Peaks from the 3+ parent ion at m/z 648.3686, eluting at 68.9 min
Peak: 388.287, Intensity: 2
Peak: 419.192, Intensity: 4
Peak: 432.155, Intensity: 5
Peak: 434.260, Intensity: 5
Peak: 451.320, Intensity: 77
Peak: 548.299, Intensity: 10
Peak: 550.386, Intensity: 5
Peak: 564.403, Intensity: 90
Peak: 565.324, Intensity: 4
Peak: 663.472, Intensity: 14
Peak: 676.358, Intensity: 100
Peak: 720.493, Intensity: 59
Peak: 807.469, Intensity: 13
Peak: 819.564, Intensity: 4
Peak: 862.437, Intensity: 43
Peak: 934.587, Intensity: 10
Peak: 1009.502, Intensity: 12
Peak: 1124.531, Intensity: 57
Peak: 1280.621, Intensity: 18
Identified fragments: 419.192 = internal FDVG, 434.260 = b1, 451.320 = y1, 548.299 = b2, 564.403 = y2, 663.472 = y3, 676.358 = b3, 720.493 = y4, 819.564 = y5, 862.437 = b4, 934.587 = y6, 1009.502 = b5, 1124.531 = b6, 1280.621 = b8
First choice: [TMTpro]-ENQWFDVGVIK[TMTpro]
Confidence: 99%
Theoretical neutral mass: 1942.0809 Da; Precursor error: +1.6 ppm; Share of listed intensity explained: 94%; Cleavages seen: 10 of 10; Precursor neutral mass: 1942.084 Da

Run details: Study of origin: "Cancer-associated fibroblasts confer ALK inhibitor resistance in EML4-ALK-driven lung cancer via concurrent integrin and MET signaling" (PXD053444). Sample species: Homo sapiens. Urea lysis, reduction/alkylation, Lys-C digestion, TMTpro 16-plex labelling, pooling, high-pH reversed-phase fractionation into 24 concatenated fractions; nanoLC C18 120-min gradient, Q Exactive HF-X, top-20 DDA.